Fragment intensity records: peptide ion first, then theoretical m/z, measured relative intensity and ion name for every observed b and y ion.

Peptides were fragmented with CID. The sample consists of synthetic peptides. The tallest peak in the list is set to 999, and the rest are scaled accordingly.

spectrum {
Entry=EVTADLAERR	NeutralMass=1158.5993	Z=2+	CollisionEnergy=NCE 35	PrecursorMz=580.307
(1030.56,23) y9+;
(985.49,577) b9+;
(931.50,27) y8+;
(830.45,22) y7+;
(829.39,102) b8+;
(759.41,70) y6+;
(700.35,39) b7+;
(644.38,494) y5+;
(629.31,27) b6+;
(531.30,109) y4+;
(516.23,630) b5+;
(515.79,630) y9++;
(466.25,193) y8++;
(460.26,45) y3+;
(401.20,39) b4+;
(380.21,142) y6++;
(331.22,368) y2+;
(330.17,8) b3+;
(322.70,999) y5++;
(229.12,56) b2+;
(175.12,360) y1+
}

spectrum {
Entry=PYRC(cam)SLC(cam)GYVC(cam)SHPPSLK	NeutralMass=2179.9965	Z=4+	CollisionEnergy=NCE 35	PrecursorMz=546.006
(1256.56,5) b10+;
(1187.59,2) y10+;
(1157.49,16) b9+;
(1042.48,2) y17++;
(1024.52,23) y9+;
(994.42,35) b8+;
(961.41,65) b16++;
(960.95,4) y16++;
(937.40,17) b7+;
(925.46,56) y8+;
(882.90,9) y15++;
(869.37,9) b14++;
(820.84,110) b13++;
(777.37,187) b6+;
(765.43,90) y7+;
(759.37,100) y13++;
(752.31,54) b12++;
(708.80,38) b11++;
(702.82,999) y12++;
(695.32,387) y17+++;
(678.39,62) y6+;
(664.29,134) b5+;
(641.28,340) b16+++;
(640.97,340) y16+++;
(622.81,830) y11++;
(612.27,139) b15+++;
(594.30,126) y10++;
(579.91,36) b14+++;
(579.25,100) b9++;
(577.26,58) b4+;
(541.33,160) y5+;
(512.77,297) y9++;
(506.58,59) y13+++;
(497.72,100) b8++;
(469.20,535) b7++;
(468.88,535) y12+++;
(463.23,194) y8++;
(444.28,67) y4+;
(417.22,98) b3+;
(415.54,75) y11+++;
(396.53,63) y10+++;
(389.19,179) b6++;
(383.22,66) y7++;
(347.23,61) y3+;
(342.18,33) y9+++;
(339.70,38) y6++;
(332.65,57) b5++;
(309.16,12) y8+++;
(289.13,34) b4++;
(271.17,100) y5++;
(261.12,51) b2+;
(260.20,46) y2+;
(226.80,54) y6+++;
(222.64,15) y4++;
(209.12,15) b3++;
(174.12,3) y3++
}

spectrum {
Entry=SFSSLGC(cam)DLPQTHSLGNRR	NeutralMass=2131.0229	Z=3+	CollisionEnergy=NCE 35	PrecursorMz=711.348
(1630.75,1) b15+;
(1192.53,5) b11+;
(1165.62,6) y10+;
(1068.57,6) y9+;
(1064.47,9) b10+;
(1023.00,9) y18++;
(940.51,49) y8+;
(905.95,125) y16++;
(901.41,26) b17++;
(854.33,133) b8+;
(844.39,17) b16++;
(839.46,21) y7+;
(815.88,18) b15++;
(805.89,999) y14++;
(777.38,175) y13++;
(759.34,14) b14++;
(739.31,18) b7+;
(715.82,8) b13++;
(702.40,294) y6+;
(697.37,163) y12++;
(639.85,129) y11++;
(615.37,16) y5+;
(583.31,125) y10++;
(579.28,36) b6+;
(522.26,27) b5+;
(502.28,7) y4+;
(470.76,15) y8++;
(445.26,12) y3+;
(420.23,45) y7++;
(409.17,12) b4+;
(351.70,14) y6++;
(331.22,6) y2+;
(322.14,24) b3+;
(308.19,4) y5++;
(235.11,31) b2+;
(223.14,3) y3++
}